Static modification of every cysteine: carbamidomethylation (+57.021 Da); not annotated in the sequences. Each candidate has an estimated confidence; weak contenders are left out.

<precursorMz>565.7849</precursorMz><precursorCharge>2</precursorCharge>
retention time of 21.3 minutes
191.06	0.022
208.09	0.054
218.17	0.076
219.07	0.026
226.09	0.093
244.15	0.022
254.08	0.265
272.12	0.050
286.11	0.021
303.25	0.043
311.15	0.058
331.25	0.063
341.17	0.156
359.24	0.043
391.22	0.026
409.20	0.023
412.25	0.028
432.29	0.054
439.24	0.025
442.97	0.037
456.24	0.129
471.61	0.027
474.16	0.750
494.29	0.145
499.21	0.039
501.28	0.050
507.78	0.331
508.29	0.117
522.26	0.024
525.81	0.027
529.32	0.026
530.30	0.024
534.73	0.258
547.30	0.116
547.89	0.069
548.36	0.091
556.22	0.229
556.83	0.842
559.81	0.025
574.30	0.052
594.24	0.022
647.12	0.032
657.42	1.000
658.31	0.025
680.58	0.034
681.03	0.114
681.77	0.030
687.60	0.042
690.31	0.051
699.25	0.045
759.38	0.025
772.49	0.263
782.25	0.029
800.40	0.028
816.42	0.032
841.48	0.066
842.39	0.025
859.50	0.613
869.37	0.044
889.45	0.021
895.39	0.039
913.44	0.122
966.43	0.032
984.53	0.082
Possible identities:
#1 [Formyl]-DKSDPQTIAK, probability 85%
#2 anything else, probability 15%
Monoisotopic mass: 1129.5615 Da
Precursor mass error: -5.5 ppm
Matched intensity: 66%
Bonds covered: 8 of 9
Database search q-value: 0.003
Taxon: Prymnesium parvum
Residues the ladder does not order: P5-Q6
Explained peaks:
191.06	0.022 "?"
208.09	0.054 "?"
218.17	0.076 "y2+"
219.07	0.026 "?"
226.09	0.093 "?"
244.15	0.022 "a2+"
254.08	0.265 "b2-H2O+"
272.12	0.050 "b2+"
286.11	0.021 "?"
303.25	0.043 "?"
311.15	0.058 "?"
331.25	0.063 "?"
341.17	0.156 "b3-H2O+"
359.24	0.043 "b3+"
391.22	0.026 "?"
409.20	0.023 "?"
412.25	0.028 "?"
432.29	0.054 "y4+"
439.24	0.025 "?"
442.97	0.037 "?"
456.24	0.129 "b4-H2O+"
471.61	0.027 "?"
474.16	0.750 "b4+"
494.29	0.145 "y9++"
499.21	0.039 "?"
501.28	0.050 "?"
507.78	0.331 "?"
508.29	0.117 "?"
522.26	0.024 "?"
525.81	0.027 "?"
529.32	0.026 "?"
530.30	0.024 "?"
534.73	0.258 "?"
547.30	0.116 "?"
547.89	0.069 "?"
548.36	0.091 "?"
556.22	0.229 "?"
556.83	0.842 "parent-H2O++"
559.81	0.025 "?"
574.30	0.052 "?"
594.24	0.022 "?"
647.12	0.032 "?"
657.42	1.000 "y6+"
658.31	0.025 "y6+ 13C"
680.58	0.034 "?"
681.03	0.114 "?"
681.77	0.030 "?"
687.60	0.042 "?"
690.31	0.051 "?"
699.25	0.045 "b6+"
759.38	0.025 "?"
772.49	0.263 "y7+"
782.25	0.029 "b7-H2O+"
800.40	0.028 "b7+"
816.42	0.032 "?"
841.48	0.066 "y8-H2O+"
842.39	0.025 "?"
859.50	0.613 "y8+"
869.37	0.044 "?"
889.45	0.021 "?"
895.39	0.039 "b8-H2O+"
913.44	0.122 "b8+"
966.43	0.032 "b9-H2O+"
984.53	0.082 "b9+"

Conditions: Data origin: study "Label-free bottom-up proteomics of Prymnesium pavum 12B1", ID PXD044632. The sample under study is from Prymnesium parvum. Sample details: strain: 12B1; material: lyophilized cell pellet; extract: tryptic peptides (urea/SDS lysate). Digestion of the proteins employed trypsin. Acquisition: CID on Orbitrap Fusion. Fragment m/z values are accurate only to about 0.5.